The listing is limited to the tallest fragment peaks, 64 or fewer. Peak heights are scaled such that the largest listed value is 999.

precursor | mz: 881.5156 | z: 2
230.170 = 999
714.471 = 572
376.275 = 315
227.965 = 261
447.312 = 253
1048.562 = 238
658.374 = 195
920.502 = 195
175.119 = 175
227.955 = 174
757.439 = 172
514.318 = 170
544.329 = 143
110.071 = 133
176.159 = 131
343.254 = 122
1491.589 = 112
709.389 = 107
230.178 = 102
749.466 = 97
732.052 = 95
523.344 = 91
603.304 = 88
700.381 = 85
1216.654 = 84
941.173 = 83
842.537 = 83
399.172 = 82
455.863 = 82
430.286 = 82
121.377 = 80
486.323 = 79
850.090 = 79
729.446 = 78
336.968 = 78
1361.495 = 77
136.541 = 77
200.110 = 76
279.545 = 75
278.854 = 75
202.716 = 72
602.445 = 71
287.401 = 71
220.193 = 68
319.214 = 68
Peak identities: 376.275 [y1], 447.312 [y2], 714.471 [y5], 842.537 [y6], 343.254 [b1], 430.286 [b2], 544.329 [b3], 658.374 [b4], 757.439 [b5], 920.502 [b6], 1048.562 [b7], 1216.654 [b9], 729.446 [a5], 230.170 [whole tag]
Candidate sequences:
#1 [+229.1629]-ISNNVYQPAVAK[+229.1629] - near certain, 99%
Calculated monoisotopic mass: 1761.0191 Da; Explained intensity: 53%; Bond coverage: 10 of 11; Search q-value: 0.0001; Neutral mass: 1761.017 Da

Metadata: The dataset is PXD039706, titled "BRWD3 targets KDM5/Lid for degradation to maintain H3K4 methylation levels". Taxonomy: Drosophila melanogaster. 18-24 h embryos lysed in NP40 buffer; anti-HA magnetic bead IP; methanol/chloroform precipitation, trypsin digestion, TMT10plex labelling, pooled; MudPIT (C18/SCX) nanoLC-MS/MS with data-dependent HCD on Orbitrap. Experimental condition: material: embryos; time: 18-24 h after egg laying; extract: anti-HA immunoprecipitation; mixed conditions: BRWD3-HA IP and Oregon-R control IP, 3 replicates each. Protease for the digest: trypsin. These are HCD spectra acquired on Orbitrap Fusion.